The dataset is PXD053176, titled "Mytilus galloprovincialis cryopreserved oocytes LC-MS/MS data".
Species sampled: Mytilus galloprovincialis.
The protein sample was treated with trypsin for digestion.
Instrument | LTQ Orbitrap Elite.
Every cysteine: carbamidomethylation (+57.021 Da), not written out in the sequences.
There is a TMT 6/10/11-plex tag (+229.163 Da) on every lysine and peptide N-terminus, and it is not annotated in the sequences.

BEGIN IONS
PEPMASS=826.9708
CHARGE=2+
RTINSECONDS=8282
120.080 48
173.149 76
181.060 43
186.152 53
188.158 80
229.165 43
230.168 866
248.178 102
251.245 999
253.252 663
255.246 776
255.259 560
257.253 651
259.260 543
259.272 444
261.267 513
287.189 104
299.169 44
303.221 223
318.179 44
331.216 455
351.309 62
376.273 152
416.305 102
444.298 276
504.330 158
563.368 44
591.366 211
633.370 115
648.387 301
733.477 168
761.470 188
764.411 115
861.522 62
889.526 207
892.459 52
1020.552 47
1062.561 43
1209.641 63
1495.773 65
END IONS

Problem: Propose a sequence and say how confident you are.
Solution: TLFGLQMEQK
Confidence: 99%

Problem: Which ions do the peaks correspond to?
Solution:
| m/z | ion |
|---|---|
| 120.08 | immonium F |
| 230.17 | intact tag |
| 299.17 | internal GLQ |
| 303.22 | a1 |
| 318.18 | internal LFG |
| 331.22 | b1 |
| 376.27 | y1 |
| 416.31 | a2 |
| 444.30 | b2 |
| 504.33 | y2 |
| 563.37 | a3 |
| 591.37 | b3 |
| 633.37 | y3 |
| 648.39 | b4 |
| 733.48 | a5 |
| 761.47 | b5 |
| 764.41 | y4 |
| 889.53 | b6 |
| 1209.64 | y8 |

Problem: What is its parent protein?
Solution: Phosphoribosylaminoimidazolecarboxamide formyltransferase / IMP cyclohydrolase (MGAL_10B016026, A0A8B6E7X0), residues 227 to 236.

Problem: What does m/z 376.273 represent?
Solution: Ion: y1. m/z: 376.273. Corresponds to the last residue (K), charge 1+.

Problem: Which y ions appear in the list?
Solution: y1, y2, y3, y4 and y8.